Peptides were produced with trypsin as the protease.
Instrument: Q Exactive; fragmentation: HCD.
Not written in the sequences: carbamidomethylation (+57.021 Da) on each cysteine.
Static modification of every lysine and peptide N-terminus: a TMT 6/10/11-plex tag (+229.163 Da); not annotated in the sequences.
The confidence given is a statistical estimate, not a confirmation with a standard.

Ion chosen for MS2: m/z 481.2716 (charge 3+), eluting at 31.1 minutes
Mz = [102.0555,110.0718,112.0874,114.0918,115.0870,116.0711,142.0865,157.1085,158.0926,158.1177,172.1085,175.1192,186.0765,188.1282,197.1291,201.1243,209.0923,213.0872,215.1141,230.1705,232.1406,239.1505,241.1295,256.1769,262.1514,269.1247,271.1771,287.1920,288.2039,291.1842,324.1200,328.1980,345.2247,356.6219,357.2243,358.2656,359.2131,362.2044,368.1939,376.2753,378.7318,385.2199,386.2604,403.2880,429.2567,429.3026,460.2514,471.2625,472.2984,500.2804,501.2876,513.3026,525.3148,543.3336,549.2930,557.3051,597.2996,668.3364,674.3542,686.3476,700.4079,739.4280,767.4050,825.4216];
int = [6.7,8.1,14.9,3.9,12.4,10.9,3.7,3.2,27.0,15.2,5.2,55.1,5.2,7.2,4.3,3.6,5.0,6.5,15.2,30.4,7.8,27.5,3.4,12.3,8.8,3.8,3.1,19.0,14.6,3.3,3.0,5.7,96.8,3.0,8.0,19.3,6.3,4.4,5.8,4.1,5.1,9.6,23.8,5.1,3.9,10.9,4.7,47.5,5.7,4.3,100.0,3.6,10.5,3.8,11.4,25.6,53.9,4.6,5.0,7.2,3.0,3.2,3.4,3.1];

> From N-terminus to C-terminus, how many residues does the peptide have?
The peptide is 11 residues long.

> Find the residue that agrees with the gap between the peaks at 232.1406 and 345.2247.
The gap amounts to 113.0841; the matching residue is leucine or isoleucine (L/I) at residue mass 113.0841.

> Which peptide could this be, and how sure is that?
GVDVREPDIGR [99%]

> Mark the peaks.
- 102.0555: imm E
- 112.0874: imm R-NH3
- 157.1085: y1-H2O
- 158.0926: y1-NH3
- 175.1192: y1
- 213.0872: internal-PD
- 215.1141: y2-NH3
- 230.1705: tag ion
- 232.1406: y2
- 256.1769: internal-VR
- 287.1920: b1
- 328.1980: y3-NH3
- 345.2247: y3
- 358.2656: a2
- 378.7318: b5++
- 385.2199: internal-VRE
- 386.2604: b2
- 460.2514: y4
- 471.2625: y8++
- 501.2876: b3
- 549.2930: b8++
- 557.3051: y5
- 668.3364: y6-H2O
- 686.3476: y6
- 739.4280: b5-NH3
- 825.4216: y7-NH3